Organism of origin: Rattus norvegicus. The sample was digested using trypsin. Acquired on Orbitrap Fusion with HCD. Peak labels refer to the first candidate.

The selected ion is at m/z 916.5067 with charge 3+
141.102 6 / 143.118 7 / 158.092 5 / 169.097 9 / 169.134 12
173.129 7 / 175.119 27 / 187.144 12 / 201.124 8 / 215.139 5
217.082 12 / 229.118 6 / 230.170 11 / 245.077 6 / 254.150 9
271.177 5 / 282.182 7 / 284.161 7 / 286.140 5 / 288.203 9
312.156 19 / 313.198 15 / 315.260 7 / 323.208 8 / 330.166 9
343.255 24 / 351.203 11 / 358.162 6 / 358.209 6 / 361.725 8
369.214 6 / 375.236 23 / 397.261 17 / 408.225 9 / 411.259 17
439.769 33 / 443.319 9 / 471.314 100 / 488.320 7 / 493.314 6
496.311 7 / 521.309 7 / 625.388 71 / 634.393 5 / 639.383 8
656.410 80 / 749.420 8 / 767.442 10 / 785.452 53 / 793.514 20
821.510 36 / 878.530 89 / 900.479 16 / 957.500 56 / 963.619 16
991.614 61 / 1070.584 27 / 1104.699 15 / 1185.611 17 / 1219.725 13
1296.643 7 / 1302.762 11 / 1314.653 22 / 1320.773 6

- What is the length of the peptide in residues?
  24 residues long.

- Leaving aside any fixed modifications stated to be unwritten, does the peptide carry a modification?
  Yes, the peptide carries a TMT 6/10/11-plex tag on the N-terminus.

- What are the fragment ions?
  175.119	y1 +R
288.203	y2 +L
375.236	y3 +S
488.320	y4 +L
656.410	y6 +PA
785.452	y7 +E
900.479	y8 +D
957.500	y9 +G
1070.584	y10 +L
1185.611	y11 +D
1314.653	y12 +E
343.255	b1 +[TMT6plex]-L
471.314	b2 +Q
625.388	b4 +PG
821.510	b6 +PV
878.530	b7 +G
991.614	b8 +L
1104.699	b9 +L
1219.725	b10 +D
1320.773	b11 +T
158.092	y1-NH3
271.177	y2-NH3
358.209	y3-NH3
639.383	y6-NH3
767.442	y7-H2O
1296.643	y12-H2O
1302.762	b11-H2O
315.260	a1
443.319	a2
793.514	a6
963.619	a8
141.102	PA-CO internal
169.097	PA internal
173.129	LS-CO internal
187.144	TI-CO internal
201.124	LS internal
215.139	TI internal
217.082	DT internal
229.118	LD internal
245.077	ED internal
254.150	GPV internal
282.182	PAL internal
286.140	DLG internal
312.156	LDT-H2O internal
330.166	LDT internal
351.203	PGPV internal
358.162	IED internal
369.214	PALS internal
408.225	PGPVG internal
521.309	PGPVGL internal
230.170	whole tag

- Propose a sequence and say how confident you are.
  [TMT6plex]-LQPGPVGLLDTIEDLGDEPALSLR [firm]

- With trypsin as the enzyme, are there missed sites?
  Zero missed sites.

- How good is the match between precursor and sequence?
  Referenced to the computed m/z of 916.5058, the error is +1.0 ppm.

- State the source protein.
  Receptor expression-enhancing protein (Reep2, A0A0G2K1L5), residues 181 to 204 (shared; other genes: 1).

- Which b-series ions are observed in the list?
  b1, b2, b4, b6, b7, b8, b9, b10 and b11.